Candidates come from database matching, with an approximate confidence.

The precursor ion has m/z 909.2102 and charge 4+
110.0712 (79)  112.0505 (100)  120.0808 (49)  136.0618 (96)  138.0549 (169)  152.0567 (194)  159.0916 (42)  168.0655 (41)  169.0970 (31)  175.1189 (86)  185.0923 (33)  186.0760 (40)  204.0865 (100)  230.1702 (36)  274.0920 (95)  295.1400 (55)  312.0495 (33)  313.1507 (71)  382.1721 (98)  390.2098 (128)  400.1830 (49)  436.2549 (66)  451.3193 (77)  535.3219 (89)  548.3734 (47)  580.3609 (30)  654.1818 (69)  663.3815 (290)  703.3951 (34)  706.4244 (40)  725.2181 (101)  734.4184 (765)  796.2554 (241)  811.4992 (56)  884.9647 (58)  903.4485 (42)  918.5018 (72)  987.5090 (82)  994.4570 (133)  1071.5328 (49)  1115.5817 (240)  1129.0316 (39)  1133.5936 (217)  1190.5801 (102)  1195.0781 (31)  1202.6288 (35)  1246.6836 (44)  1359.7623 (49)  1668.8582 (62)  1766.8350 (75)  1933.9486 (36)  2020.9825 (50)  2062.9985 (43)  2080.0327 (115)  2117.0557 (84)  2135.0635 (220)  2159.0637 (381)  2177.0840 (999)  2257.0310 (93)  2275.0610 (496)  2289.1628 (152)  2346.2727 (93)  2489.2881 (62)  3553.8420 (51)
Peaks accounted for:
175.1189 → y1
390.2098 → y3
994.4570 → y9
1190.5801 → y11
1766.8350 → y15
2275.0610 → y20
436.2549 → b1
535.3219 → b2
663.3815 → b3
734.4184 → b4
918.5018 → b6
1133.5936 → b8
1246.6836 → b9
1359.7623 → b10
1668.8582 → y15-H3PO4
2080.0327 → y19-H3PO4
2177.0840 → y20-H3PO4
2257.0310 → y20-H2O
1129.0316 → y20-H2O(2+)
1115.5817 → b8-H2O
2346.2727 → b19-H3PO4
706.4244 → a4
169.0970 → int. AP
185.0923 → int. PS
295.1400 → int. PSQ-H2O
313.1507 → int. PSQ
400.1830 → int. PSQS
120.0808 → immonium F
Suggested sequence: [TMTpro]-MVQAPSQSLLPPAQDRPRS[Phospho]PVPSAFSDQSR - 0.90
Monoisotopic mass: 3632.8095 Da
Mass error: +0.6 ppm
Explained intensity: 59%
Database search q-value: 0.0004

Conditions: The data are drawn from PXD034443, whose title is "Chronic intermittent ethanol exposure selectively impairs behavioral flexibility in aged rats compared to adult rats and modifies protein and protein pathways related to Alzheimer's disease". Sample from Rattus norvegicus. Sample conditions: material: hippocampus; time: young adult (8 weeks old at start); extract: phosphopeptide enrichment; tmt mix: ethanol gavage and water gavage rats; fraction: 10. The digesting enzyme was trypsin. Spectrometer: Q Exactive HF.